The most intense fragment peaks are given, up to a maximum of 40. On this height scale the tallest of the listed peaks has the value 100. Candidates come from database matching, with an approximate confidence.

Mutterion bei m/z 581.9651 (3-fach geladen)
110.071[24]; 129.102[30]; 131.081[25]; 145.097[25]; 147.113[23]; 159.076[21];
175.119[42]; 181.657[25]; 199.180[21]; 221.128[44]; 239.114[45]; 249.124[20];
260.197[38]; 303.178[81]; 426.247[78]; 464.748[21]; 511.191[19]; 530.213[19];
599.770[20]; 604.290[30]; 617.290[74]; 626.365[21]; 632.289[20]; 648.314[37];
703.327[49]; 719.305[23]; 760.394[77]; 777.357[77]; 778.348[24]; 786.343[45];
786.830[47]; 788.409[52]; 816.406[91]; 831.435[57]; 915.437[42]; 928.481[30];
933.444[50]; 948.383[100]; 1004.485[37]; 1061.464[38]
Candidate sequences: {"ASMRGEALPAGGTTATPR": "90%"}
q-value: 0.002
Organism: Mycobacterium tuberculosis
Measured neutral mass: 1742.873 Da
Order taken from the database: A1-S2, M3-E6, G11-P17
Fragment matches:
110.071[24] = ?; 129.102[30] = ?; 131.081[25] = a2; 145.097[25] = ?; 147.113[23] = ?; 159.076[21] = b2;
175.119[42] = y1; 181.657[25] = ?; 199.180[21] = ?; 221.128[44] = ?; 239.114[45] = ?; 249.124[20] = ?;
260.197[38] = ?; 303.178[81] = ?; 426.247[78] = y4-H2O; 464.748[21] = y10++; 511.191[19] = ?; 530.213[19] = ?;
599.770[20] = ?; 604.290[30] = a6; 617.290[74] = ?; 626.365[21] = ?; 632.289[20] = b6; 648.314[37] = ?;
703.327[49] = b7; 719.305[23] = ?; 760.394[77] = y8; 777.357[77] = ?; 778.348[24] = ?; 786.343[45] = ?;
786.830[47] = ?; 788.409[52] = a8; 816.406[91] = b8; 831.435[57] = y9; 915.437[42] = ?; 928.481[30] = y10;
933.444[50] = ?; 948.383[100] = ?; 1004.485[37] = ?; 1061.464[38] = ?

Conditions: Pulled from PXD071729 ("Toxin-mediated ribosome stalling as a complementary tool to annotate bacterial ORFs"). The sample was taken from Mycobacterium tuberculosis H37Rv. Protease for the digest: trypsin. Acquisition was done on Orbitrap Eclipse.